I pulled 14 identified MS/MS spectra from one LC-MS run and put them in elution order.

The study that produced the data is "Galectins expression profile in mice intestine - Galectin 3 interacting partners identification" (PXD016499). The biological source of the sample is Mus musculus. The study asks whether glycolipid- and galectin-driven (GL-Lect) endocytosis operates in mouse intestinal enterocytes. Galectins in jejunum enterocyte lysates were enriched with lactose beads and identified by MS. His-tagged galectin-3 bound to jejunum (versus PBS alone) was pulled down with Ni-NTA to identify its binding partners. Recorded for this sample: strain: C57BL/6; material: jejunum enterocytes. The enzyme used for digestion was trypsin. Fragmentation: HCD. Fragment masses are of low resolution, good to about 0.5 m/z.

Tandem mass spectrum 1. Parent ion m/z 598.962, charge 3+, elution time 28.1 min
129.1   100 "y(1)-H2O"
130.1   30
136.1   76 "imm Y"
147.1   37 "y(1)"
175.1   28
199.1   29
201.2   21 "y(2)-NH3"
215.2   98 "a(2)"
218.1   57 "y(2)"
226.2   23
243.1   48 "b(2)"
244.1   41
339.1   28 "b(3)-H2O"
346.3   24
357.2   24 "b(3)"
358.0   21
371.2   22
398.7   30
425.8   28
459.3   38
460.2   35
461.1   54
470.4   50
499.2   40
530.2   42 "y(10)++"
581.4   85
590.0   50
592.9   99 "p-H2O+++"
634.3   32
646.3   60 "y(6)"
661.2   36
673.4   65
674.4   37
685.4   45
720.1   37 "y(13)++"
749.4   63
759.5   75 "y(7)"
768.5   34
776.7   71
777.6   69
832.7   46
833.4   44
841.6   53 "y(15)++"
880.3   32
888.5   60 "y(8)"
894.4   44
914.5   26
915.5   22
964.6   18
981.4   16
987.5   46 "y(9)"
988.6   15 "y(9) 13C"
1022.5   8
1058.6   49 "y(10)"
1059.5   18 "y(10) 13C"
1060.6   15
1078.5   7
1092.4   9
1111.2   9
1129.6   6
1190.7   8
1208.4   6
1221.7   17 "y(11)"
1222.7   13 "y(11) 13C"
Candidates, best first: {"IENCNYAVELGKNEAK": "90%"}
Observed mass: 1793.864 Da

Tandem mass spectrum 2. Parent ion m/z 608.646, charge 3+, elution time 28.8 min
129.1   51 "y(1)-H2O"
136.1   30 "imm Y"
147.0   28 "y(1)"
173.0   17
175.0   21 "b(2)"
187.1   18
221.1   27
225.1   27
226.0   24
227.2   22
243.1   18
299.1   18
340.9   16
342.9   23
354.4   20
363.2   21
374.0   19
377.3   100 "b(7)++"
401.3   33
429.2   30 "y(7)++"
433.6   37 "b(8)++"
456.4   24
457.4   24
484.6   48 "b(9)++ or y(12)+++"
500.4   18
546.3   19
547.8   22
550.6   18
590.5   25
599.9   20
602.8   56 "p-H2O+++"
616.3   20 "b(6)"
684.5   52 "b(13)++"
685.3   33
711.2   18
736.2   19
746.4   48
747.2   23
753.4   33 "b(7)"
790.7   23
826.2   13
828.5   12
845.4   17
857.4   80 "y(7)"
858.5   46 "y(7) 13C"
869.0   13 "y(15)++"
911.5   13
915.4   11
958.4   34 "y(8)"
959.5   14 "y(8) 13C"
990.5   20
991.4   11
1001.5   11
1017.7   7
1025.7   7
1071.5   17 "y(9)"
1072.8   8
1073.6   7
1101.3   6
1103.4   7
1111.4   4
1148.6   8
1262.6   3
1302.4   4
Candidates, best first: {"SSAKEIHLTPSTDFYK": "99%"}
Molecular formula: C82H126N20O27
Monoisotopic mass: 1822.9101 Da
Bonds covered: 8 of 15
Observed mass: 1822.916 Da

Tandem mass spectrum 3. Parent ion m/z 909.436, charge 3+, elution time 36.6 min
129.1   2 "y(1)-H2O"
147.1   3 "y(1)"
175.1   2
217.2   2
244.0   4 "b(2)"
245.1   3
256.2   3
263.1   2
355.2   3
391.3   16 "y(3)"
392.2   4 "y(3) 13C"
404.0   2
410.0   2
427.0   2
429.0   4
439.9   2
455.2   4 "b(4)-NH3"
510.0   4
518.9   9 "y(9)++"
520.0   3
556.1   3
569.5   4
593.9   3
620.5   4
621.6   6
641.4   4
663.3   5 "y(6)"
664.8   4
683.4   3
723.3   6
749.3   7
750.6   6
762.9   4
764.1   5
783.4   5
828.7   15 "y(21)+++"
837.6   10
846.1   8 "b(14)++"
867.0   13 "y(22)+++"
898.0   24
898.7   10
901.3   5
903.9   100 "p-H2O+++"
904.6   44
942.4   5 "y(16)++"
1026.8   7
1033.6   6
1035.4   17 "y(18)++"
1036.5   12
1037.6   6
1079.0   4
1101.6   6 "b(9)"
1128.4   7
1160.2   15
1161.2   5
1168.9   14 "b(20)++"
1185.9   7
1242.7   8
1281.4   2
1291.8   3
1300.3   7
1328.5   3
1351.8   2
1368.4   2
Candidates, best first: {"QDNNWGKEERQSAFPFESGKPFK": "90%"}
Molecular formula: C122H176N34O38
Monoisotopic mass: 2725.2885 Da
Bonds covered: 9 of 22
Observed mass: 2725.286 Da

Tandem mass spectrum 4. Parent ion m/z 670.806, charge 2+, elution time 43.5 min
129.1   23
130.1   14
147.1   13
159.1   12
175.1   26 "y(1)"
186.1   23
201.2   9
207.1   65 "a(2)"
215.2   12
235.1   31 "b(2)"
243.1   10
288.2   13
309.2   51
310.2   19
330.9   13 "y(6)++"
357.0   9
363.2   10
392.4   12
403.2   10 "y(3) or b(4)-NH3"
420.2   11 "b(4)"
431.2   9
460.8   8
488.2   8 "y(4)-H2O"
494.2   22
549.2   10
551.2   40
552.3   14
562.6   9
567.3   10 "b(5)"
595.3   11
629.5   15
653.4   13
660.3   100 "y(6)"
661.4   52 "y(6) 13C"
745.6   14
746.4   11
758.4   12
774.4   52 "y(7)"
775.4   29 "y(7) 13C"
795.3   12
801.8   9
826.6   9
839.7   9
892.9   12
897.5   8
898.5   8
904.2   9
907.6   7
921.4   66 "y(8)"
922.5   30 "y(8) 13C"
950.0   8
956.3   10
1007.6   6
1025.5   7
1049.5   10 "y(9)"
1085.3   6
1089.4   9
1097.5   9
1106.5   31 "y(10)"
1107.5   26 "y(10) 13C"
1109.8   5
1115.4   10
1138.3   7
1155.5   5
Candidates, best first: {"SFGQFNPGCVER": "90%"}
Observed mass: 1339.597 Da

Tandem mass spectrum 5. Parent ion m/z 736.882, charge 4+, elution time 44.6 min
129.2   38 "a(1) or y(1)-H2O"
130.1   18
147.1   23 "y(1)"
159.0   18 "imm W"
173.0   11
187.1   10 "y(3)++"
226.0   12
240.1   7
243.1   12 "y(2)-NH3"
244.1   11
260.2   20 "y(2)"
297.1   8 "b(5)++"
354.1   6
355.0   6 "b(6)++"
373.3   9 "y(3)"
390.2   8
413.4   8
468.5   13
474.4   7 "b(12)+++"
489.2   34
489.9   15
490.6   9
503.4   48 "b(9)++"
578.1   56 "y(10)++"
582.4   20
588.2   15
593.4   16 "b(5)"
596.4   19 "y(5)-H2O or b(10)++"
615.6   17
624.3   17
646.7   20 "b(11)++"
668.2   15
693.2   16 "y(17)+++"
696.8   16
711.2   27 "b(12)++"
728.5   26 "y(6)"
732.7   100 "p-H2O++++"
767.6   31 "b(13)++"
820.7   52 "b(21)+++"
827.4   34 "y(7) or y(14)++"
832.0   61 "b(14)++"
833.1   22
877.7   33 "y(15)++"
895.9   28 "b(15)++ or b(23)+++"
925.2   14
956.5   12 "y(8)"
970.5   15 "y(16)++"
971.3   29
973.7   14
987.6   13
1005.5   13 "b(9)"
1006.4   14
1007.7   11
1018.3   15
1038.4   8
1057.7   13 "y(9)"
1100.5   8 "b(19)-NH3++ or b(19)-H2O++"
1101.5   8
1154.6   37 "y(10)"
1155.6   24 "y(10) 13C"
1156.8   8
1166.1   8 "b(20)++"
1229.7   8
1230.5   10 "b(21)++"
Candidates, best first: {"RGHIEDCGHWTQIEKPTEVNQILIK": "90%"}
Observed mass: 2943.499 Da

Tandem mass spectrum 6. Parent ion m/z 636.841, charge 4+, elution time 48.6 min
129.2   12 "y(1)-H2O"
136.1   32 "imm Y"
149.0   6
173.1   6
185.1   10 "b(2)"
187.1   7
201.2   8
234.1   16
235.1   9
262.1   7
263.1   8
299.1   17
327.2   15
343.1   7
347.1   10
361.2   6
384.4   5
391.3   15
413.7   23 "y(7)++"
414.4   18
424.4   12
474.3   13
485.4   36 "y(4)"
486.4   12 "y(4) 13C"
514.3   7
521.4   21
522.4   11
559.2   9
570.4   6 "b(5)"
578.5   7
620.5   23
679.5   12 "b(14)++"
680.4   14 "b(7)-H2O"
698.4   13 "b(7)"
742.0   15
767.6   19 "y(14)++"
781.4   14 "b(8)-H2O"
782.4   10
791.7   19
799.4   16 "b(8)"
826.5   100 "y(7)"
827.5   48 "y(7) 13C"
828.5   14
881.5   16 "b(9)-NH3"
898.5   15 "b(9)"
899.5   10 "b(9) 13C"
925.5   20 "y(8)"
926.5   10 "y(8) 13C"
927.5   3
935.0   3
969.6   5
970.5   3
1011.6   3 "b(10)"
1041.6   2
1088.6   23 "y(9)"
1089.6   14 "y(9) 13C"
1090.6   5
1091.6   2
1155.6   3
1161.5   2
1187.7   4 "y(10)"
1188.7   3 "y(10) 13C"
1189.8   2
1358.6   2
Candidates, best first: {"LAKEQGATVLCGGEVYVPEDPKLK": "90%"}
Observed mass: 2543.335 Da

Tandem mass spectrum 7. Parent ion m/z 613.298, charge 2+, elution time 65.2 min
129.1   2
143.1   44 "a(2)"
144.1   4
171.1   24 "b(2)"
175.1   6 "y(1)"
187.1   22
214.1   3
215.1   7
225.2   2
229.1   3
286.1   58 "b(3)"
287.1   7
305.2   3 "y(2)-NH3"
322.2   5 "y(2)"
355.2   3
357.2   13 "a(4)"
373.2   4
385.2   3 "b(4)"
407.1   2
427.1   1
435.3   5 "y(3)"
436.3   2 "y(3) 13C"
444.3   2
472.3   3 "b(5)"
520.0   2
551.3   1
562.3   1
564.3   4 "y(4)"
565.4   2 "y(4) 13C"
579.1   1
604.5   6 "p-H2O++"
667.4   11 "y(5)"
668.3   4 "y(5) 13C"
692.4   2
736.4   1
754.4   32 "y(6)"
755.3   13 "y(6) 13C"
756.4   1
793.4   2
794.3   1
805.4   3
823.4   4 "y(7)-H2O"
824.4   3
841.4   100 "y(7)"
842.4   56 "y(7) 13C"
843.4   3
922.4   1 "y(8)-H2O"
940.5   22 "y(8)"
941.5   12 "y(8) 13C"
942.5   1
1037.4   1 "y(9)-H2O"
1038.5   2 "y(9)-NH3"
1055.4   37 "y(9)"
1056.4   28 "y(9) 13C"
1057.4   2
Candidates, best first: {"GLDVSSCEIFR": "90%"}
Observed mass: 1224.581 Da

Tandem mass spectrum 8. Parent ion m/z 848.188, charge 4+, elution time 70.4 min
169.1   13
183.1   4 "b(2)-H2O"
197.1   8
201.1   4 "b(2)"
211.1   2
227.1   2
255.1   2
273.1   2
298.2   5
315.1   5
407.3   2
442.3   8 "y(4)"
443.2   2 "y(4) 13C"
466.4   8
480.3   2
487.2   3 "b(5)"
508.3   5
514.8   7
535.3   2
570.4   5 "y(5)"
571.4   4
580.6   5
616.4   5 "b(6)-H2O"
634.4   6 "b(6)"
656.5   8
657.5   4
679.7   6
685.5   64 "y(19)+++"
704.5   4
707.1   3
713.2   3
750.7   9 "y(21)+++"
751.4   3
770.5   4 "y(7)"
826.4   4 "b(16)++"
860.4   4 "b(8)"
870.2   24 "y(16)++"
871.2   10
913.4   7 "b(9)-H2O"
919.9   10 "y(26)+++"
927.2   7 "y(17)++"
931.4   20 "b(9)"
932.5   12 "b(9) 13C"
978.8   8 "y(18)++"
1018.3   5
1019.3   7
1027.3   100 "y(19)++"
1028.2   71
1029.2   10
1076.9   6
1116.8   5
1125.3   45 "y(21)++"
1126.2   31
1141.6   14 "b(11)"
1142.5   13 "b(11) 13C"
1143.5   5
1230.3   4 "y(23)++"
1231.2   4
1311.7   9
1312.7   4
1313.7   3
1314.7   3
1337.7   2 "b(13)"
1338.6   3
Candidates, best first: {"VTGTQFPEAPLPVPCNPNDVSHGYVTVKPGIR": "90%"}
Observed mass: 3388.723 Da

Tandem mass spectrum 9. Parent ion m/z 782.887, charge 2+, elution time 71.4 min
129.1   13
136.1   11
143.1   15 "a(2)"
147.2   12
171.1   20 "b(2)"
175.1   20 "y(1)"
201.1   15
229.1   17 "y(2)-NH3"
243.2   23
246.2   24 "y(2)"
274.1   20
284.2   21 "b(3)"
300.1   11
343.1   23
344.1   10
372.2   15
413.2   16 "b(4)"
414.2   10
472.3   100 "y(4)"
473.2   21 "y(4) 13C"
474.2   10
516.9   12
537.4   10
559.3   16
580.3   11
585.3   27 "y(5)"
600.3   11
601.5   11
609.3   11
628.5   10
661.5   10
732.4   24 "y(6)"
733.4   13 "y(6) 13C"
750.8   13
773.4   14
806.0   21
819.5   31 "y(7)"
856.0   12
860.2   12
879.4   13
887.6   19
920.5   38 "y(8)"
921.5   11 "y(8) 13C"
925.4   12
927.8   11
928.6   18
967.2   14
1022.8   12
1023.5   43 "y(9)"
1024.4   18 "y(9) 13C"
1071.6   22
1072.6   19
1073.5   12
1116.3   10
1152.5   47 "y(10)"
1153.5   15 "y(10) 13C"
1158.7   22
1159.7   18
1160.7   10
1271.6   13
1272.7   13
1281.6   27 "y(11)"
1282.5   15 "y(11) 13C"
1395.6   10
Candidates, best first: {"AVLEECTSFIPEAR": "90%"}
Observed mass: 1563.759 Da

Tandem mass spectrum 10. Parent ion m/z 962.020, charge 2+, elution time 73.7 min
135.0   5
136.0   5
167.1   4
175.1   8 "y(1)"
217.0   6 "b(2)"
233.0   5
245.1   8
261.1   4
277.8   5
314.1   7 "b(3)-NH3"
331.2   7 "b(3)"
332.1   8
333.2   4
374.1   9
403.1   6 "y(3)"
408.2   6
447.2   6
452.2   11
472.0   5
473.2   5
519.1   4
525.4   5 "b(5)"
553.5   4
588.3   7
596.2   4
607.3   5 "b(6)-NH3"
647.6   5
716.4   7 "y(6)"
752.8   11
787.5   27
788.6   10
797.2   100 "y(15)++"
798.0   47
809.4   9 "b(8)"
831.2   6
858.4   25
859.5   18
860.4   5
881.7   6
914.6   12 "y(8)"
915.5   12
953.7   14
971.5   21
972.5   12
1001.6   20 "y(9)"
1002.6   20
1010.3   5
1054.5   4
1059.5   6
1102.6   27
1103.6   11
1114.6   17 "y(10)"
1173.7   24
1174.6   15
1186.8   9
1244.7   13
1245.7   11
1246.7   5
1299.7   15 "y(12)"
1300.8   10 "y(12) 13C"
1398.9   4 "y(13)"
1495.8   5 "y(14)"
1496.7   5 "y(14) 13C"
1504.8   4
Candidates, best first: {"LCNPPVNAISPTVITEVR": "90%"}
Observed mass: 1922.025 Da

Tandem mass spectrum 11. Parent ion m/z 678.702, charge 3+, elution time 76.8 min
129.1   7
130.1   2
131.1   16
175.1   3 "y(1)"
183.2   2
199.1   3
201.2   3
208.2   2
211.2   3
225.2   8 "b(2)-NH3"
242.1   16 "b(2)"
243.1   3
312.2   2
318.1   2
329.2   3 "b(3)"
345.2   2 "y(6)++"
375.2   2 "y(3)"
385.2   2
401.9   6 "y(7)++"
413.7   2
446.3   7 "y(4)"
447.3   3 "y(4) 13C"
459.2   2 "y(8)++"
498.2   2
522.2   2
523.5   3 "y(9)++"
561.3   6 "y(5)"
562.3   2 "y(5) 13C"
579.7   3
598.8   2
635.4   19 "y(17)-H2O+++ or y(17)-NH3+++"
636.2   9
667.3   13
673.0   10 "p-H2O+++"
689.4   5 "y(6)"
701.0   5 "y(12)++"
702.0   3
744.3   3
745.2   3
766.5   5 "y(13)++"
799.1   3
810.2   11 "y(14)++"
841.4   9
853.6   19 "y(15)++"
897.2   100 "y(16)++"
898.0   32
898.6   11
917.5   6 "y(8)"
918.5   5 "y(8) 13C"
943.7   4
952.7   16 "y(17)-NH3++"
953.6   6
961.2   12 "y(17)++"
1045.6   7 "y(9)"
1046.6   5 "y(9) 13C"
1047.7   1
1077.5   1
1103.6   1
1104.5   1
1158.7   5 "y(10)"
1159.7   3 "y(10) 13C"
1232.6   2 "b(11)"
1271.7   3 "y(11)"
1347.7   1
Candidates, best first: {"LQSSSMELLKDIKDALSR": "99%"}
Molecular formula: C86H152N24O30S
Monoisotopic mass: 2033.0827 Da
Bonds covered: 16 of 17
Observed mass: 2033.084 Da

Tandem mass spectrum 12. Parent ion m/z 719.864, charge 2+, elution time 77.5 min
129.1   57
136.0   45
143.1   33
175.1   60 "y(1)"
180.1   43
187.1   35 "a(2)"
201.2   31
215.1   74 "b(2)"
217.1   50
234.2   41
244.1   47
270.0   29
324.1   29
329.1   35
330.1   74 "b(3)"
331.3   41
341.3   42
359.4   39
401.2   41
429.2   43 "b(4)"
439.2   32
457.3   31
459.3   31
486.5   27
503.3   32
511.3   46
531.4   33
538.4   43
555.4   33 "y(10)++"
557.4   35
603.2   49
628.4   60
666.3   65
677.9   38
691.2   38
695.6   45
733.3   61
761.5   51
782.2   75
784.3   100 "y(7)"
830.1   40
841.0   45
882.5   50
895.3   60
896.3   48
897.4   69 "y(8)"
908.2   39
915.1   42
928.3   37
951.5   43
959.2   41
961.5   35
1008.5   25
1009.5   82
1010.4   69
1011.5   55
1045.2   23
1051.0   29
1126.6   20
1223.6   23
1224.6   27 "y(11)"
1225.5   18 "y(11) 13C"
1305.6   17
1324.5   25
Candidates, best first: {"ITDVIIGFQACCR": "90%"}
Observed mass: 1437.713 Da

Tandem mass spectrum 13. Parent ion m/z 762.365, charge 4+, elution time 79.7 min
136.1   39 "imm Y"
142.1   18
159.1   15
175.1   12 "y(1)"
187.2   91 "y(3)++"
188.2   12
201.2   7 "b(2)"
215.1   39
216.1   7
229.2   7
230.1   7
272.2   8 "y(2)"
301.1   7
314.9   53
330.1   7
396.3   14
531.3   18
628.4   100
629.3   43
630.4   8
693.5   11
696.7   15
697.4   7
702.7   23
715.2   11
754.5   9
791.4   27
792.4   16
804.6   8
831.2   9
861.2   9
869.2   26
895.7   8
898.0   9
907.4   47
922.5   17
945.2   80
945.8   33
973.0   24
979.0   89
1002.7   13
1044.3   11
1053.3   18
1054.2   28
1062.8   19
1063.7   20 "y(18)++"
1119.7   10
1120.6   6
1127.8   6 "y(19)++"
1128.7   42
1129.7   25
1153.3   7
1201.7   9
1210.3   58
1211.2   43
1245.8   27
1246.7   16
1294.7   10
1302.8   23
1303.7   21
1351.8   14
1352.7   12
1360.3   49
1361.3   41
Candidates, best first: {"TVLSLDYEETHAFHFTVQVHDM(ox)GTPR": "90%"}
Molecular formula: C135H200N36O43S
Monoisotopic mass: 3045.4291 Da
Bonds covered: 6 of 25
Observed mass: 3045.431 Da

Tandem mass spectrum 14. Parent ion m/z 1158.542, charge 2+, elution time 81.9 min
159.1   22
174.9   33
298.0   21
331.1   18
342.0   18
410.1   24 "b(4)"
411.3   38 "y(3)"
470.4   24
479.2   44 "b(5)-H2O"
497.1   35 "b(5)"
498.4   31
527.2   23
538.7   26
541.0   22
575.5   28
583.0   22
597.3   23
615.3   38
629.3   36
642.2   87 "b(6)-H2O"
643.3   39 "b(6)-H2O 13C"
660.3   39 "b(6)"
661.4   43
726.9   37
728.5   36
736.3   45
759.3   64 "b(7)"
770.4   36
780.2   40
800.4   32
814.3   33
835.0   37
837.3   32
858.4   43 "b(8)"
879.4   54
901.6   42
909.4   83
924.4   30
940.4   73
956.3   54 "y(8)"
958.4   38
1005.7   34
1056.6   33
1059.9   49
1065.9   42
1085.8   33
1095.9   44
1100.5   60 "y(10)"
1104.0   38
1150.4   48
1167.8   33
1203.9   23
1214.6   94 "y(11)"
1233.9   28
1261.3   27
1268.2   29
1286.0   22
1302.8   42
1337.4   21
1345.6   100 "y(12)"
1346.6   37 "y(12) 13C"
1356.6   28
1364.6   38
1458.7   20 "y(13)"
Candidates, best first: {"[-17.0265]-QSPNSYVVIMNGSCVEVDVHR": "90%"}
Observed mass: 2315.069 Da